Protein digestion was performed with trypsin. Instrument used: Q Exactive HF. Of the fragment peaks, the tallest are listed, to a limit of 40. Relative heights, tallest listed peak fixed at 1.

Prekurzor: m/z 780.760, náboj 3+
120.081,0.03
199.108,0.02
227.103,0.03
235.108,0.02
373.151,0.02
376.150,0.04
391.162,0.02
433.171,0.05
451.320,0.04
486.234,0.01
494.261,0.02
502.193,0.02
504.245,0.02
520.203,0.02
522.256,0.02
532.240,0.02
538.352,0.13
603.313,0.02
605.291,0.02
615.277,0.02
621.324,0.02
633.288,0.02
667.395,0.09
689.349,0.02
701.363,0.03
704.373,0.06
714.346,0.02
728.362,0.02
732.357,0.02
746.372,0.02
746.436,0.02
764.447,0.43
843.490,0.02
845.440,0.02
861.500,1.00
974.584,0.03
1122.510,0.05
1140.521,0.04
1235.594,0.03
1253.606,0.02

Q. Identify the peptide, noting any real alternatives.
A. FSSSIVGPYDSIILPPESK[+304.2071], almost certain

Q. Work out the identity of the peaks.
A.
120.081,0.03 [F immonium]
199.108,0.02 [PE-CO internal]
227.103,0.03 [PE internal]
235.108,0.02 [b2]
373.151,0.02 [?]
376.150,0.04 [PYD internal]
391.162,0.02 [b4-H2O]
433.171,0.05 [GPYD internal]
451.320,0.04 [y1]
486.234,0.01 [?]
494.261,0.02 [a5]
502.193,0.02 [?]
504.245,0.02 [b5-H2O]
520.203,0.02 [?]
522.256,0.02 [b5]
532.240,0.02 [?]
538.352,0.13 [y2]
603.313,0.02 [b6-H2O]
605.291,0.02 [?]
615.277,0.02 [?]
621.324,0.02 [b6]
633.288,0.02 [?]
667.395,0.09 [y3]
689.349,0.02 [PYDSII internal]
701.363,0.03 [?]
704.373,0.06 [?]
714.346,0.02 [?]
728.362,0.02 [?]
732.357,0.02 [?]
746.372,0.02 [?]
746.436,0.02 [y4-H2O]
764.447,0.43 [y4]
843.490,0.02 [y5-H2O]
845.440,0.02 [?]
861.500,1.00 [y5]
974.584,0.03 [y6]
1122.510,0.05 [b11-H2O]
1140.521,0.04 [b11]
1235.594,0.03 [b12-H2O]
1253.606,0.02 [b12]

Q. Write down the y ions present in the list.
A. y1, y2, y3, y4, y5 and y6.

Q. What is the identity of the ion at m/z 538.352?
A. m/z: 538.352 | Ion: y2 | Description: the last 2 residues (SK), charge 1+